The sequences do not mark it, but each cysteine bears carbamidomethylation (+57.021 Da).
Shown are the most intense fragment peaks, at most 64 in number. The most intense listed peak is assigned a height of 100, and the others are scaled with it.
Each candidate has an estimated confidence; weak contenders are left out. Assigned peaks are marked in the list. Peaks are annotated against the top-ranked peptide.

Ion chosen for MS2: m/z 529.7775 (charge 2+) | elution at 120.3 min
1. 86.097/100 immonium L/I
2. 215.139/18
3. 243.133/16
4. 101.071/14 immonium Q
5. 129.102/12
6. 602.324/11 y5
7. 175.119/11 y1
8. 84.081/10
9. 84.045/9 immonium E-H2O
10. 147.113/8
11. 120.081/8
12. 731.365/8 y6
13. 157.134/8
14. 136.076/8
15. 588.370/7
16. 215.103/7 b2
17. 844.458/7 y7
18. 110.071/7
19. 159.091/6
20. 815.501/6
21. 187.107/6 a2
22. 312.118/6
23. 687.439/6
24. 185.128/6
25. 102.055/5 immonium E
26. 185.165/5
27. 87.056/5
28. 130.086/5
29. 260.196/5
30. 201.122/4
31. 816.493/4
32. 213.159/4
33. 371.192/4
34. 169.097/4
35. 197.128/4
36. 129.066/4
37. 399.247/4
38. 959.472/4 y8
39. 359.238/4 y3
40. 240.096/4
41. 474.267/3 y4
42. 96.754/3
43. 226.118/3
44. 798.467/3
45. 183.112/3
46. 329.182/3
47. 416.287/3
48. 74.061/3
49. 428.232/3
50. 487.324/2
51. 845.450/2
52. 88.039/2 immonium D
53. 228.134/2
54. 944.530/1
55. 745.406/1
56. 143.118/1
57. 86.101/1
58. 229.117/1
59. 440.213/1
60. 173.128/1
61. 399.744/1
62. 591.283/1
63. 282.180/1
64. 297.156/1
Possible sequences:
1. VDLEQDAIR (secure)
Theoretical neutral mass: 1057.5404 Da | Mass error: +0.1 ppm | Matched intensity: 45% | Bonds covered: 7 of 8 | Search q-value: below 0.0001 | Measured neutral mass: 1057.540 Da | Order not fixed by the main ion series: A7-I8
Likely interfering peptide: IEQVTAGVIK [z=2] - y1 147.113, b2 243.133, y2 260.196, b3 371.192, y4 416.287, y5 487.324, y6 588.370, y7 687.439, y8 815.501

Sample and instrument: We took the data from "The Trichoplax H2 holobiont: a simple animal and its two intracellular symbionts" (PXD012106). The sample was prepared from Trichoplax sp. H2. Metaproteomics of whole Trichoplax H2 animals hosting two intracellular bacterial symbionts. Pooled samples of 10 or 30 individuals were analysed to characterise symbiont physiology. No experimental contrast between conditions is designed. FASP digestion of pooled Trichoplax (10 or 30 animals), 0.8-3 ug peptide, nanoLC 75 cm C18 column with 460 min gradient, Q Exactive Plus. Recorded for this sample: material: whole animals. Protease for the digest: trypsin. For these spectra the fragmentation method was HCD.